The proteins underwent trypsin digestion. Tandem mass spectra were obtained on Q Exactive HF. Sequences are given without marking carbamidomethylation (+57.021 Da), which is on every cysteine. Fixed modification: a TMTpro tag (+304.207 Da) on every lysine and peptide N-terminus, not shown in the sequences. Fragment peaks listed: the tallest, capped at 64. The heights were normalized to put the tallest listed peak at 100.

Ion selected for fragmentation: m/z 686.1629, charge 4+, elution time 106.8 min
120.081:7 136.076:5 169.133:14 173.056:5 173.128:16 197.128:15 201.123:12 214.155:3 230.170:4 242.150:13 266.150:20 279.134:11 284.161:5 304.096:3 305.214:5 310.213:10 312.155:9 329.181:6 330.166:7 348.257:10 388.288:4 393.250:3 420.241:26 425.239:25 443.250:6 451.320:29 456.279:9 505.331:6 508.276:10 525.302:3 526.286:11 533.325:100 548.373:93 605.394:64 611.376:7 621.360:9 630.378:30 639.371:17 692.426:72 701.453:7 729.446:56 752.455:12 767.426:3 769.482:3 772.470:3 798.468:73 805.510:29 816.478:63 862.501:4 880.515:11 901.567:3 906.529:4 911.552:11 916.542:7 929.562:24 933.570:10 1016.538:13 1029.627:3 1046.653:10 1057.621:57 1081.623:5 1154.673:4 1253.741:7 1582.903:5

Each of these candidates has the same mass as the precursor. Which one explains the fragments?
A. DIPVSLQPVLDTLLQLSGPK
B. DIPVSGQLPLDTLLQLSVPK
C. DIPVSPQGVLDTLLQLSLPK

A, namely DIPVSLQPVLDTLLQLSGPK. Matched b and y ions by option: 17 for A, 7 for B and 7 for C.

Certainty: firm
Peak annotations: b2 (533.33) | y2 (548.37) | b5-H2O (798.47) | y4 (692.43) | y3 (605.39) | b5 (816.48) | b7 (1057.62) | b4 (729.45) | b3 (630.38) | y1 (451.32) | y5 (805.51) | b1 (420.24) | int. PVLD (425.24) | b6 (929.56) | int. PVS-H2O (266.15) | int. PVLDTL (639.37) | int. SL-CO (173.13) | int. PV (197.13) | int. PV-CO (169.13) | int. LQ (242.15) | int. SL (201.12) | int. PVLDT (526.29) | b6-H2O (911.55) | y7 (1046.65) | int. IPV (310.21) | y6 (933.57) | int. TLLQ (456.28) | int. LDT-H2O (312.16) | y6-NH3 (916.54) | a4 (701.45) | int. LDT (330.17) | b9 (1253.74) | a2 (505.33) | int. SLQ (329.18) | int. LDTL (443.25) | int. PVS (284.16) | whole tag (305.21) | b12 (1582.90) | b8 (1154.67) | a6 (901.57) | y7-NH3 (1029.63) | int. LQ-CO (214.16) | int. PVSLQ (525.30)